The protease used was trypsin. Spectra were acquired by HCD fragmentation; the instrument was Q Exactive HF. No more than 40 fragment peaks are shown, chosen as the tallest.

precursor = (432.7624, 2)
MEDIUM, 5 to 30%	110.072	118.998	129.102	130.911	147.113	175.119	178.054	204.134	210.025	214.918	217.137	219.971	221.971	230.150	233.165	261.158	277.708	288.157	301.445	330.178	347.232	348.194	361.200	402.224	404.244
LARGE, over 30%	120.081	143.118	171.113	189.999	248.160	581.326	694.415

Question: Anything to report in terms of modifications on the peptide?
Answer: No.

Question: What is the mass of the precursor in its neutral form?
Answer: With 1.00728 as the proton mass, (m/z − 1.00728) × 2 = 863.510 Da.

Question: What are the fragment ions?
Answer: 143.118 (a2), 120.081 (immonium F), 581.326 (y5), 248.160 (y2), 694.415 (y6), 171.113 (b2), 129.102 (y1-H2O), 261.158 (int. LF), 233.165 (int. LF-CO), 147.113 (y1), 230.150 (y2-H2O), 330.178 (int. LFS-H2O), 348.194 (int. LFS), 347.232 (y3), 288.157 (int. SVT)

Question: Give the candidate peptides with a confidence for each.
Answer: GLLFSVTK, 98%

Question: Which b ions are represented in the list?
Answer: b2.

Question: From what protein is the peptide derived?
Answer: SEC14 like lipid binding 3 (SEC14L3, A0A8W4FEH1), residues 110 to 117.